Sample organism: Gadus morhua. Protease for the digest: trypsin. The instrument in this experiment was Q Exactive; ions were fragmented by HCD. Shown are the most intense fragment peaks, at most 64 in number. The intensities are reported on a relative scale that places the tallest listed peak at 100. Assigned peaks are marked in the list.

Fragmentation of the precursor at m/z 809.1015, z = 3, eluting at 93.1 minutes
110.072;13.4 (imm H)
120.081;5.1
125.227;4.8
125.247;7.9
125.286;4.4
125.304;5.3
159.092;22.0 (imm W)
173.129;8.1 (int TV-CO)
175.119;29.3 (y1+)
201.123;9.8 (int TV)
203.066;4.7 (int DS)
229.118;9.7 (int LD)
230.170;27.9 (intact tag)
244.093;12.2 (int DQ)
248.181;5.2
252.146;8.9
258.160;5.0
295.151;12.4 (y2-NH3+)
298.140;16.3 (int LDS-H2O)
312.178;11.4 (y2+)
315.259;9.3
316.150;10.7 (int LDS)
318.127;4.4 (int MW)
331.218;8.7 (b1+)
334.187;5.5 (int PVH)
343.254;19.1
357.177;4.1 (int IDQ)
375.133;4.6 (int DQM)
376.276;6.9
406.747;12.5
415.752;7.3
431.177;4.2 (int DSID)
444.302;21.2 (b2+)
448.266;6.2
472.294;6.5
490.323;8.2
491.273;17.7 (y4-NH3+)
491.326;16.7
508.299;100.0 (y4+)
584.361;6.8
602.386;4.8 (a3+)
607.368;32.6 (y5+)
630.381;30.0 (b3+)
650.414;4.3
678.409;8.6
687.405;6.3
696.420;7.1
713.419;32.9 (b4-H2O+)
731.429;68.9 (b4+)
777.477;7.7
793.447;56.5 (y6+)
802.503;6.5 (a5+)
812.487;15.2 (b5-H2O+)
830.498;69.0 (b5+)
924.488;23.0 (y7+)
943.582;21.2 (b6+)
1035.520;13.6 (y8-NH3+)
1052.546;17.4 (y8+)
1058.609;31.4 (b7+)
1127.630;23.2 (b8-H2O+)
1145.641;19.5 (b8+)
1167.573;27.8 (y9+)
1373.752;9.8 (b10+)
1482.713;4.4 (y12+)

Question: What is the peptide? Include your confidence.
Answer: (+229.16)-TLWTVLDSIDQMWVPVHR [99%]

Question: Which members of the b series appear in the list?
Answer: b1, b2, b3, b4, b5, b6, b7, b8 and b10.

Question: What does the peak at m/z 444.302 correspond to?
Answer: You are looking at b2+ at m/z 444.302, which corresponds to the first 2 residues (TL), charge 1+.

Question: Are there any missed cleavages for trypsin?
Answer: Missed sites: 0.

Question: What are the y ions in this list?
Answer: y1, y2, y4, y5, y6, y7, y8, y9 and y12.